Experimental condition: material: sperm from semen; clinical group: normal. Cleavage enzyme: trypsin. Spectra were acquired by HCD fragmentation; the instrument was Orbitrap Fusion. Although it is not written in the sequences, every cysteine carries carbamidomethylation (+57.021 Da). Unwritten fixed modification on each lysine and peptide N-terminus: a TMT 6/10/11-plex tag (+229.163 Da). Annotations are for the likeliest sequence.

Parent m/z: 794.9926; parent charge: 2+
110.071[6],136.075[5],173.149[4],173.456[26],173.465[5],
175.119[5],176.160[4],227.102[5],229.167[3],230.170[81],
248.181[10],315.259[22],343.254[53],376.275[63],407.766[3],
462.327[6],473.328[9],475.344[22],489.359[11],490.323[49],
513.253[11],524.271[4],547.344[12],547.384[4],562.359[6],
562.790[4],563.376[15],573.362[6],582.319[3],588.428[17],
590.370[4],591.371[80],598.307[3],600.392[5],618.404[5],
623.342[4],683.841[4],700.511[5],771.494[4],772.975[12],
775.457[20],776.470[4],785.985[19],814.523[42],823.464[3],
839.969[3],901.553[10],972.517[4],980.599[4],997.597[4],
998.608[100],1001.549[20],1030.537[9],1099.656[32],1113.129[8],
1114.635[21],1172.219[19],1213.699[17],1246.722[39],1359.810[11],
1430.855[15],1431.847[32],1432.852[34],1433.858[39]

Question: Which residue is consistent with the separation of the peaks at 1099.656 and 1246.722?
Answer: A residue mass of 147.068, that of phenylalanine (F), matches the observed gap of 147.066.

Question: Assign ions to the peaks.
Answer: 227.102 = int. PE; 230.170 = intact tag; 315.259 = a1; 343.254 = b1; 376.275 = y1; 407.766 = y5++; 462.327 = a2; 475.344 = y2; 490.323 = b2; 524.271 = int. PSPEI; 563.376 = a3; 573.362 = b3-H2O; 588.428 = y3; 591.371 = b3; 623.342 = int. PSPEIV; 775.457 = b5; 785.985 = parent-H2O++; 814.523 = y5; 901.553 = y6; 980.599 = y7-H2O; 998.608 = y7; 1001.549 = b7; 1099.656 = y8; 1114.635 = b8; 1213.699 = b9; 1246.722 = y9

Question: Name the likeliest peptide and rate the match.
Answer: LFTPSPEIVK [secure, 99%]

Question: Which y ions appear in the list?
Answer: y1, y2, y3, y5, y6, y7, y8 and y9.

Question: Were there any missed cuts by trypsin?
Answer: Missed sites: 0.

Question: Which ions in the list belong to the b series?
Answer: b1, b2, b3, b5, b7, b8 and b9.

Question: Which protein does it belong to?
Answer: Polyribonucleotide nucleotidyltransferase 1, mitochondrial (PNPT1, Q8TCS8), residues 276 to 285.